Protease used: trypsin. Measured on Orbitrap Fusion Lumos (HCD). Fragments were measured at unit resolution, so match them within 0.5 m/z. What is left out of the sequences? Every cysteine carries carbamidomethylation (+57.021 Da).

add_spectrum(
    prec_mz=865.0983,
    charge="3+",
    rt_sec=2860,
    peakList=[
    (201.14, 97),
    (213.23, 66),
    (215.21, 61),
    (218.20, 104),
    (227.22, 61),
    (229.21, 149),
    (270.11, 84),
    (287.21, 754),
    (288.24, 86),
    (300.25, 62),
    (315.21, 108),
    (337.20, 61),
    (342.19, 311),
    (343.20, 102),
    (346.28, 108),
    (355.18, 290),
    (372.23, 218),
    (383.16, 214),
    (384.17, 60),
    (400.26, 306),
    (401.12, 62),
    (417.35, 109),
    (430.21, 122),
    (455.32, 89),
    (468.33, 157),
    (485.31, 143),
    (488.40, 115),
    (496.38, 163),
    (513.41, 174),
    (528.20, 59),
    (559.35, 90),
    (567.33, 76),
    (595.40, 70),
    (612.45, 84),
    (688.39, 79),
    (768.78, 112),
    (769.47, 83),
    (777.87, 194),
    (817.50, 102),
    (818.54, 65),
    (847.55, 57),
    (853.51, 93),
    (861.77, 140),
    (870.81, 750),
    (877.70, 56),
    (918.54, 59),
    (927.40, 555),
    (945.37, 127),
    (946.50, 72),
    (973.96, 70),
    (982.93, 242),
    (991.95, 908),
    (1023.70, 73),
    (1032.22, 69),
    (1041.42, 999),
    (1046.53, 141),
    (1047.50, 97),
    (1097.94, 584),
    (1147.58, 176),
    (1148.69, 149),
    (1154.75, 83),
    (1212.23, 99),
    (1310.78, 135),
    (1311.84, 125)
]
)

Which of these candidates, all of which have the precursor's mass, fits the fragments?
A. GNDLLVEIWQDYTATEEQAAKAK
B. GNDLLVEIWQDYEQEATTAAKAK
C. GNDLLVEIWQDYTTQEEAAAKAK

Selected: C, GNDLLVEIWQDYTTQEEAAAKAK.

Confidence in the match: high
Interpreted peaks:
- y2, 218.20
- b3-NH3, 270.11
- b3, 287.21
- y3, 346.28
- a4, 372.23
- b4-NH3, 383.16
- b4-NH3 isotope, 384.17
- b4, 400.26
- b4 isotope, 401.12
- y4, 417.35
- a5, 485.31
- y5, 488.40
- b5-NH3, 496.38
- b5, 513.41
- y6, 559.35
- b6-NH3, 595.40
- b6, 612.45
- y7, 688.39
- y14 2+, 777.87
- y8, 817.50
- y8 isotope, 818.54
- y15 2+, 870.81
- y16 2+, 927.40
- y17 2+, 991.95
- b9-NH3, 1023.70
- y18-H2O 2+, 1032.22
- y18 2+, 1041.42
- y10, 1046.53
- y10 isotope, 1047.50
- y19 2+, 1097.94
- y11, 1147.58
- y11 isotope, 1148.69
- y12, 1310.78
- y12 isotope, 1311.84